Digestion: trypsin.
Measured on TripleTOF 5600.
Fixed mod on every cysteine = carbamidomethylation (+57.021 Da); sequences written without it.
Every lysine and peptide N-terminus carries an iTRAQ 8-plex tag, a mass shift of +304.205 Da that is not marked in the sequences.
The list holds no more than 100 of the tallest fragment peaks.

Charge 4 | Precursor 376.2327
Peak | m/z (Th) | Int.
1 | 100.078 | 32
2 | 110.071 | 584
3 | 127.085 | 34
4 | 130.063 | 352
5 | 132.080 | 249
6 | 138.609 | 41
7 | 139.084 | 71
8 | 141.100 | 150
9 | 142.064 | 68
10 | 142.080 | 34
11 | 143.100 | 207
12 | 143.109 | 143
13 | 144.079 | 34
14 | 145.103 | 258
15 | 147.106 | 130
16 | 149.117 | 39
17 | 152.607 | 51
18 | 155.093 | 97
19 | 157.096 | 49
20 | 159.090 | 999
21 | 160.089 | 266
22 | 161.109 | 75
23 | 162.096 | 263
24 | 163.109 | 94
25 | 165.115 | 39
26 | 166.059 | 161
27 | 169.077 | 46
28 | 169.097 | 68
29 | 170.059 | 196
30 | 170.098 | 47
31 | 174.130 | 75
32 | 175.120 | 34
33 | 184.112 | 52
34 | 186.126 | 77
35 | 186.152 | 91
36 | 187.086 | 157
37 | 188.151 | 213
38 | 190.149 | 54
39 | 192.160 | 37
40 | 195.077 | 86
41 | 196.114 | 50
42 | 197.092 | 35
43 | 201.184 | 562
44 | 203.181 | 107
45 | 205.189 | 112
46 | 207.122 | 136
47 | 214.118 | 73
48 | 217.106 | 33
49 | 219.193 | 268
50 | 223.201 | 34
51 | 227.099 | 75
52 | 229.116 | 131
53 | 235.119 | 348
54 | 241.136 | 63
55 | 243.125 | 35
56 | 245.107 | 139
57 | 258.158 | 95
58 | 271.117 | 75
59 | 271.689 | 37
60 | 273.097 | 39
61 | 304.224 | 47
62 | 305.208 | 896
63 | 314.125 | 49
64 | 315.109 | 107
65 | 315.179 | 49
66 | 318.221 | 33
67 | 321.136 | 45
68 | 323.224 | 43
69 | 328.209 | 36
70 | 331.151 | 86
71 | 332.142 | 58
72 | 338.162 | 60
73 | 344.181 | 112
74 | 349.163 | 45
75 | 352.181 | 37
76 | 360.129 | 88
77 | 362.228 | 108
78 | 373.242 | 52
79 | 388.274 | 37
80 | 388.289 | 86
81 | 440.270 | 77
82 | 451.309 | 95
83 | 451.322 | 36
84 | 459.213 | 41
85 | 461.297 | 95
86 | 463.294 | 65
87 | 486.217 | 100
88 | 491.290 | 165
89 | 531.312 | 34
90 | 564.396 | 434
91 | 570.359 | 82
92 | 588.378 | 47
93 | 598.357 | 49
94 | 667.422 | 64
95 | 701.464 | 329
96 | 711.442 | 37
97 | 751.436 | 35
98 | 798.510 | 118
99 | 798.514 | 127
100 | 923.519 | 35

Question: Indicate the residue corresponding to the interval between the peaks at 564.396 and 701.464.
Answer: Gap of 137.068 observed, consistent with residue mass 137.059 for histidine (H).

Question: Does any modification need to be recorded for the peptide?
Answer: No modification to report.

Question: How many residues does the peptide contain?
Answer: Length: 7 residues.

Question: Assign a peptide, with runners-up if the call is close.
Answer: WVNPHKL 0.90

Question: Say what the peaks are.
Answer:
* 564.396 = y2
* 701.464 = y3
* 798.514 = y4
* 491.290 = b1
* 463.294 = a1
* 349.163 = internal NPH
* 667.422 = internal PHK
* 110.071 = H immonium
* 159.090 = W immonium

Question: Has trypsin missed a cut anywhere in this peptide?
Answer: Number missed: 1, directly after K6.

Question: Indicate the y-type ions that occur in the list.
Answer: y2, y3 and y4.

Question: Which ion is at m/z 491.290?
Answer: What appears at m/z 491.290 is b1, namely the first residue (W), charge 1+.